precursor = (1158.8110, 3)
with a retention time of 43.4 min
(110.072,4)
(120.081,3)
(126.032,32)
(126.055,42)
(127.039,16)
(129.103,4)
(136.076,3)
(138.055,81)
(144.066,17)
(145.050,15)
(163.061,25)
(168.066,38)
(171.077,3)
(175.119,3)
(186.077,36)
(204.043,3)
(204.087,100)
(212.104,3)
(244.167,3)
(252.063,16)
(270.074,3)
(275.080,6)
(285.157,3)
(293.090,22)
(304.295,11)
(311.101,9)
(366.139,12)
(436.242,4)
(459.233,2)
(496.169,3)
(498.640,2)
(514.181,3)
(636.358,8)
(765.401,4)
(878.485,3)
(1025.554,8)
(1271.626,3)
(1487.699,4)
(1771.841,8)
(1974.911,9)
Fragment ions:
| m/z | ion |
|---|---|
| 436.242 | y4 |
| 636.358 | y6 +SI |
| 765.401 | y7 +E |
| 878.485 | y8 +L |
| 1025.554 | y9 +F |
| 1271.626 | y11 +DM |
| 1487.699 | y13 +TD |
| 285.157 | b3 +GNL |
| 129.103 | y1-H2O |
| 138.055 | HexNAc fragment oxonium |
| 144.066 | HexNAc fragment oxonium |
| 168.066 | HexNAc-2H2O oxonium |
| 186.077 | HexNAc-H2O oxonium |
| 204.087 | HexNAc oxonium |
| 366.139 | HexHexNAc oxonium |
| 1771.841 | Y0 |
| 1974.911 | Y1 |
| 120.081 | F immonium |
Sequence: GN[Glycan:HexNAc2Hex8]LTDDMFLESISTTK
Confidence: fairly confident
Molecular formula: C139H228N20O79S; Calculated mass: 3473.4159 Da; Error: -1.4 ppm; Intensity explained: 60%; Backbone bonds with an ion: 7 of 15; Measured neutral mass: 3473.411 Da; Residues the ladder does not order: G1-L3, T4-D5, D6-M7, S11-I12, S13-K16

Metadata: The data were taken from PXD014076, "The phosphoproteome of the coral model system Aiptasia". In terms of species, the sample is from Exaiptasia diaphana. Conditions of this sample: material: whole anemones; extract: TiO2 phosphopeptide enrichment after high pH fractionation. Digested with trypsin. Fragmentation used: HCD.